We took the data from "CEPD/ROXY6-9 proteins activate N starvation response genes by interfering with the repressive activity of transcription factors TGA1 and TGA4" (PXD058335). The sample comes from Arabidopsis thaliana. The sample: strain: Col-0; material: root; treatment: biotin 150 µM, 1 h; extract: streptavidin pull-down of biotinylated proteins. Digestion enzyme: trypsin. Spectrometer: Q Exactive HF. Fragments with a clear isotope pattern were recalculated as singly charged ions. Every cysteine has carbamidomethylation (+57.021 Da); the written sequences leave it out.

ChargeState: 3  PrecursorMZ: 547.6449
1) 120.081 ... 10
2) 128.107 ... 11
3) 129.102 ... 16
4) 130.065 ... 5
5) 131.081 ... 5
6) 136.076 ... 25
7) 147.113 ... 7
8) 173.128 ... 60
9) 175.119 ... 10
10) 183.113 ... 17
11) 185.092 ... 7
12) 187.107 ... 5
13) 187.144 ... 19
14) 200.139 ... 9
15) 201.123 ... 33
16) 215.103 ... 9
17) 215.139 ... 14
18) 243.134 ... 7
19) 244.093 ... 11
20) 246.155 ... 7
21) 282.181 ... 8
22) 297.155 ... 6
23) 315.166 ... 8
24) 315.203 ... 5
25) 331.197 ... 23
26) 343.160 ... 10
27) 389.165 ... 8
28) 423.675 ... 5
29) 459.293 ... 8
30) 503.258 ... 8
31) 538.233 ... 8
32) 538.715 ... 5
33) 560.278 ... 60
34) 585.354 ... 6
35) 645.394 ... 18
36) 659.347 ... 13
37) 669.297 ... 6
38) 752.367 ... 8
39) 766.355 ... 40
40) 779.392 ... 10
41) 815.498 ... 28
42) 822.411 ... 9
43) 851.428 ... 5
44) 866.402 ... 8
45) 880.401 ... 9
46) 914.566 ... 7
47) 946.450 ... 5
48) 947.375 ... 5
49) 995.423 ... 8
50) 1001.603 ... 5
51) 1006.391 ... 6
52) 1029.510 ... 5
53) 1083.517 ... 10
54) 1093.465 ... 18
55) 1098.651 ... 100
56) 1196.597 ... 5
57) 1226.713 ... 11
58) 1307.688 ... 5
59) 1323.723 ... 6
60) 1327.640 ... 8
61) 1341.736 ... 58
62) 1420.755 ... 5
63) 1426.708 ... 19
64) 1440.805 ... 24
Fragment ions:
- 129.102: y1-18
- 147.113: y1
- 173.128: a2
- 183.113: b2-18
- 185.092: int PS
- 187.107: int SV
- 201.123: b2
- 215.103: int VN(+0.98)
- 244.093: int N(+0.98)GA
- 282.181: b3-18
- 315.203: int SVK
- 331.197: y3
- 343.160: int VN(+0.98)GA
- 459.293: y4
- 645.394: y6
- 815.498: y8
- 914.566: y9
- 1001.603: y10
- 1098.651: y11
- 1226.713: y13
- 1323.723: y14-18
- 1341.736: y14
- 1440.805: y15
Suggested sequence: VTVN(+0.98)GAPSVGISVKPSK (98%)
Modified residues: deamidation on N4; Calculated monoisotopic mass: 1639.9145 Da; Cleavages seen: 11 of 16; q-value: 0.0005; Neutral mass: 1639.913 Da; Residues the ladder does not order: V1-T2, G5-A6, G10-I11, S12-V13, P15-S16